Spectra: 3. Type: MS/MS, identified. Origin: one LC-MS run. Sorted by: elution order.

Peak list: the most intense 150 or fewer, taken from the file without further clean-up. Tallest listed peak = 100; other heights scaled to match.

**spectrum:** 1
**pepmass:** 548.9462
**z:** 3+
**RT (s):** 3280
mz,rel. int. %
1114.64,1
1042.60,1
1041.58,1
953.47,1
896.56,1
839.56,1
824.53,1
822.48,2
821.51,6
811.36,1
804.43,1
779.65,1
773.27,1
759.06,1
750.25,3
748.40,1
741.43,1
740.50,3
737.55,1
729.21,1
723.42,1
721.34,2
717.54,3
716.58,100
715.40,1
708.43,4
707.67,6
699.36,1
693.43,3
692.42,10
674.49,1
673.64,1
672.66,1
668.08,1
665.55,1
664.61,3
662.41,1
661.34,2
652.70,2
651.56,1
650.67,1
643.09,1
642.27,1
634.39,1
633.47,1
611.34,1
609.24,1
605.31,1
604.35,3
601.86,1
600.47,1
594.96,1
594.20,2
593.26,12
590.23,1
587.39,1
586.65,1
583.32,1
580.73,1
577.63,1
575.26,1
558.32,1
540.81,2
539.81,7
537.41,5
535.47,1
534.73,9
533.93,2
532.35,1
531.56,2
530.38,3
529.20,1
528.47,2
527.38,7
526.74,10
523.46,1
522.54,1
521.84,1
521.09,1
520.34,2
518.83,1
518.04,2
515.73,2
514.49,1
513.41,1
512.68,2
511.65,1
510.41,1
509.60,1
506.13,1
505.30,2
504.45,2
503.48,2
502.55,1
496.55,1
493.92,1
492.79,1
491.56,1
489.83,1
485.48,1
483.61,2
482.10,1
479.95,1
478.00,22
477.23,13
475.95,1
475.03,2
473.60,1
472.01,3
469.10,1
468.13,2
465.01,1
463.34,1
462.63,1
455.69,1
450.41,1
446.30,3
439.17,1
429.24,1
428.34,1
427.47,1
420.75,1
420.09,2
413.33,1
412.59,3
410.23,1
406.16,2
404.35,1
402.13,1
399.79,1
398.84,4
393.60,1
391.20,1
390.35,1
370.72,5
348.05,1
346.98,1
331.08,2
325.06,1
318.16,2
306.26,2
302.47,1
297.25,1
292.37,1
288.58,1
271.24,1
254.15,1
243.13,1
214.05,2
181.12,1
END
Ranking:
* [Carbamyl]-GIPRHGYEVFQNGK (confidence 85%)
PTMs: carbamylation on the N-terminus
Organism: Bacillus subtilis
Measured neutral mass: 1643.817 Da
Identified fragments: 446.30 [y4], 593.26 [y5], 692.42 [y6], 821.51 [y7], 716.58 [y12++], 604.35 [b5], 477.23 [b8++], 526.74 [b9++], 664.61 [b11++], 594.20 [y5 iso1], 605.31 [b5 iso1], 693.43 [y6 iso1], 822.48 [y7 iso1]

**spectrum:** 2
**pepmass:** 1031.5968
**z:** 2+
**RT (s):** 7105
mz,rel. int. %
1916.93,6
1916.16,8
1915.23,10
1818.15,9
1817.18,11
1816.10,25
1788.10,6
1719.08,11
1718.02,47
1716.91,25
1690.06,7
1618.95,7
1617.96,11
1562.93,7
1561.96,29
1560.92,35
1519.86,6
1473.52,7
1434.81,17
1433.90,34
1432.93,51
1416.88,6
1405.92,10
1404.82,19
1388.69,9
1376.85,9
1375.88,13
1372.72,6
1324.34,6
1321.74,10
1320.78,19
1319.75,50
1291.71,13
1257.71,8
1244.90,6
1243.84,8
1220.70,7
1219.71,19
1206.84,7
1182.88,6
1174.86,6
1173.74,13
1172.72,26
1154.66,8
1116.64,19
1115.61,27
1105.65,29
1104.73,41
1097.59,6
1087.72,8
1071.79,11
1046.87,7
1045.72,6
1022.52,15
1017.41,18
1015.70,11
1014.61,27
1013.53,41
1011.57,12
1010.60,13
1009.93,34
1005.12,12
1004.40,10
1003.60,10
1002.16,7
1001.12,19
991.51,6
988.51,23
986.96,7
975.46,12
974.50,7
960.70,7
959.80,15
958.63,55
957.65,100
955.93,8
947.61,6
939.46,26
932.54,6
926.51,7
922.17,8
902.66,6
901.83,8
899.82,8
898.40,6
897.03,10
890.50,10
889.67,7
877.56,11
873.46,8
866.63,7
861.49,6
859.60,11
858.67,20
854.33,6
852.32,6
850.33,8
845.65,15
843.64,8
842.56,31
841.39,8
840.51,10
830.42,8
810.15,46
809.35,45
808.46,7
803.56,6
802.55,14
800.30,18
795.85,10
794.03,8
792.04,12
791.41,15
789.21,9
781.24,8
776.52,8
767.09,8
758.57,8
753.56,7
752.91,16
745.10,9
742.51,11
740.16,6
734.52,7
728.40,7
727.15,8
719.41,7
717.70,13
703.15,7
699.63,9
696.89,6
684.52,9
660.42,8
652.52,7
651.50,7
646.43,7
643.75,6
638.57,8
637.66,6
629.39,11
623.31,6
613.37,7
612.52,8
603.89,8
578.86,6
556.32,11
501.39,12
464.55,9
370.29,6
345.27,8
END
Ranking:
* IAFLQLRDGTGFIQGVVVK via the M+1 peak (confidence 98%)
PTMs: none
Organism: Bacillus subtilis
Measured neutral mass: 2061.179 Da (M+1 peak)
Identified fragments: 345.27 [y3], 501.39 [y5], 629.39 [y6], 742.51 [y7], 889.67 [y8], 1104.73 [y11], 1219.71 [y12], 1375.88 [y13], 745.10 [y14++], 842.56 [b7], 957.65 [b8], 1115.61 [b10], 1172.72 [b11], 1319.75 [b12], 660.42 [b12++], 1432.93 [b13], 1560.92 [b14], 1617.96 [b15], 1716.91 [b16], 1816.10 [b17], 1915.23 [b18], 612.52 [y6-NH3], 556.32 [b5-NH3], 1097.59 [b10-H2O], 1154.66 [b11-H2O], 1404.82 [a13], 1788.10 [a17], 809.35 [y15++ or b15++], 843.64 [b7 iso1], 958.63 [b8 iso1], 1105.65 [y11 iso1], 1116.64 [b10 iso1], 1173.74 [b11 iso1], 1220.70 [y12 iso1], 1320.78 [b12 iso1], 1376.85 [y13 iso1], 1433.90 [b13 iso1], 1561.96 [b14 iso1], 1618.95 [b15 iso1], 1817.18 [b17 iso1], 1916.16 [b18 iso1]

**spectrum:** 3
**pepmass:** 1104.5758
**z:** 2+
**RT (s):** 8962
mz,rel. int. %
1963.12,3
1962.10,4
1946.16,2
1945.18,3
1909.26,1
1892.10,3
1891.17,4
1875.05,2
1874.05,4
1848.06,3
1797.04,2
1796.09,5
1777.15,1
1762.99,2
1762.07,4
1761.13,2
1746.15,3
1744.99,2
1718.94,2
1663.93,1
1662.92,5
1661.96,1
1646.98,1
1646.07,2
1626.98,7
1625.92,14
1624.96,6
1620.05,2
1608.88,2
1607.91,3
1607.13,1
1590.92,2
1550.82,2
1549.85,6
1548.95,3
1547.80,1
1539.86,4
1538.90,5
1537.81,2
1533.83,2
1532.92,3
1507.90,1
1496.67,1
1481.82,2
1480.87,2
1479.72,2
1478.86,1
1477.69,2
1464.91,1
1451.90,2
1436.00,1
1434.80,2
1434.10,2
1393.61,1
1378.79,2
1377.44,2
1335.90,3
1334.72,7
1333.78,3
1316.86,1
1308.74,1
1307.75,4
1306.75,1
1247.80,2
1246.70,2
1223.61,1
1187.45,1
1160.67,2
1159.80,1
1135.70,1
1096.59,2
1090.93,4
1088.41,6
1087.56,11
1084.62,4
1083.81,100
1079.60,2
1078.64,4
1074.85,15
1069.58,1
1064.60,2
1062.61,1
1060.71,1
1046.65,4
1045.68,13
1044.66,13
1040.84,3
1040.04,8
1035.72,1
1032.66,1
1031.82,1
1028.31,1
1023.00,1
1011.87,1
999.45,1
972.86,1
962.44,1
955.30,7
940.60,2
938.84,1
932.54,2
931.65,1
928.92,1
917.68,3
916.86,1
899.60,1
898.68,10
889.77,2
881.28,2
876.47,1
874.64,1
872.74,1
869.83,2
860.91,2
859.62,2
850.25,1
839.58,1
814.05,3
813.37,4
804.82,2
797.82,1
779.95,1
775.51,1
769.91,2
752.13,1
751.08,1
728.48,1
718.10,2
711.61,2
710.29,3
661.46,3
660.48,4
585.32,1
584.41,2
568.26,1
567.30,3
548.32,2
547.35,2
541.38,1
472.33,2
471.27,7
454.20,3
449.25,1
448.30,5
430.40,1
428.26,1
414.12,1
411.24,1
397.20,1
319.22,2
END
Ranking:
* [Carbamyl]-SGLLGISGFSSDLRDIVEATK (confidence 85%)
PTMs: carbamylation on the N-terminus
Organism: Bacillus subtilis
Measured neutral mass: 2207.137 Da
Identified fragments: 448.30 [y4], 660.48 [y6], 1044.66 [y9], 1333.78 [y12], 1537.81 [y14], 1624.96 [y15], 471.27 [b5], 1548.95 [b15], 1607.91 [y15-NH3], 1891.17 [y18-NH3], 710.29 [b8-H2O], 449.25 [y4 iso1], 472.33 [b5 iso1], 1608.88 [y15-NH3 iso1], 1892.10 [y18-NH3 iso1]

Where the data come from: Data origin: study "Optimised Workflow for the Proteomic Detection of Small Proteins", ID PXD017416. The sample analysed here came from Bacillus subtilis subsp. subtilis str. 168. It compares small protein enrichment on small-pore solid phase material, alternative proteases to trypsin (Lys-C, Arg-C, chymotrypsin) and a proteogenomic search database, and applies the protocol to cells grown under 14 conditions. The sample: strain: 168 trp+; material: cells; extract: Lys-C digest; method: LTQ Orbitrap Elite, CID. Enzyme used for proteolysis: trypsin. The spectra were recorded with CID fragmentation. Low-resolution MS/MS; allow 0.5 m/z on fragment masses.